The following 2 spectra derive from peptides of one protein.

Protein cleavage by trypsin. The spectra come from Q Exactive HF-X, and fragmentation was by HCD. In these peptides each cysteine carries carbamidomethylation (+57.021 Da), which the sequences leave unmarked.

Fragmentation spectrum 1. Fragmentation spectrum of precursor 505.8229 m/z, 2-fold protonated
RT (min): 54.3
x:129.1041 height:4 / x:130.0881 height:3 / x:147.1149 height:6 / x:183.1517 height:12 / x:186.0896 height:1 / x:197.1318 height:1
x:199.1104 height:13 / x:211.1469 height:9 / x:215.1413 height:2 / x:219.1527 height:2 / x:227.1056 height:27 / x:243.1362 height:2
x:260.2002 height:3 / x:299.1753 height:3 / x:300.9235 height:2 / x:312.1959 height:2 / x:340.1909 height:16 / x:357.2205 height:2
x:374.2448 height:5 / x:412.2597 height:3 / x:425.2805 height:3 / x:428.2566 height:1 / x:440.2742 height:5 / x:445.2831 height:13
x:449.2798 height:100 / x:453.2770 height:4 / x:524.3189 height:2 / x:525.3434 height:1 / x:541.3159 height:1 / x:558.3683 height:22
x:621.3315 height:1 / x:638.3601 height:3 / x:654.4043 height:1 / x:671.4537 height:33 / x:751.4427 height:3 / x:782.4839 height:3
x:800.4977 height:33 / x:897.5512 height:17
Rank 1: LPEILANLK
Conf.: 99%
Ion assignments:
449.28  y8(2+)
671.45  y6
800.50  y7
227.11  internal PE
558.37  y5
897.55  y8
340.19  b3
199.11  internal PE-CO
445.28  y4
183.15  a2
211.15  b2
147.11  y1
374.24  y3
440.27  y8-H2O(2+)
129.10  y1-H2O
453.28  b4
260.20  y2
299.18  internal LAN
782.48  y7-H2O
638.36  internal PEILAN
412.26  internal ILAN
425.28  a4
130.09  y1-NH3
751.44  b7
357.22  y3-NH3
243.14  internal EI
215.14  internal EI-CO
312.20  a3
186.09  internal AN
428.26  y4-NH3

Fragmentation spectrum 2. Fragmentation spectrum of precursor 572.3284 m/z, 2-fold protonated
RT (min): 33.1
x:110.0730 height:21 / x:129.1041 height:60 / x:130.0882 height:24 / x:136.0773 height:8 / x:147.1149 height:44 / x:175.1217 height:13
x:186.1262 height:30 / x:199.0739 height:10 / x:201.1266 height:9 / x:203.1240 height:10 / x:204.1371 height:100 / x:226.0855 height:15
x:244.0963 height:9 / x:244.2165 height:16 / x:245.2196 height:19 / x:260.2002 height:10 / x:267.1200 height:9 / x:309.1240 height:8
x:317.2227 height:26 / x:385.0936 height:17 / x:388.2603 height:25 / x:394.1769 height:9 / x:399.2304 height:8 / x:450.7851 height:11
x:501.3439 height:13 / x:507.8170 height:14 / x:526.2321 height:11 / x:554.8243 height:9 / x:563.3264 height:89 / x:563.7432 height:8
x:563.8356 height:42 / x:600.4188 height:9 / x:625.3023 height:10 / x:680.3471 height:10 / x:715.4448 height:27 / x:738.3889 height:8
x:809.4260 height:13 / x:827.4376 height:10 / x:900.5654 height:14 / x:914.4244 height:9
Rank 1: ENGKDVIAIGK
Conf.: 99%
Ion assignments:
204.14  y2
563.33  precursor-H2O(2+)
129.10  y1-H2O
147.11  y1
186.13  y2-H2O
715.44  y7
317.22  y3
388.26  y4
130.09  y1-NH3
226.09  b2-H2O
900.57  y9
501.34  y5
809.43  b8-H2O
450.79  y9(2+)
526.23  b5-H2O
827.44  b8
625.30  b6-H2O
600.42  y6
244.10  b2
738.39  b7-H2O
399.23  internal DVIA

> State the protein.
Phosphopentomutase (deoB, A0AAW9JTJ2, Carnobacterium maltaromaticum).

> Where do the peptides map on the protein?
ENGKDVIAIGK (226-236), LPEILANLK (305-313).

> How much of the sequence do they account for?
In residues: 20 of 387, or 5%.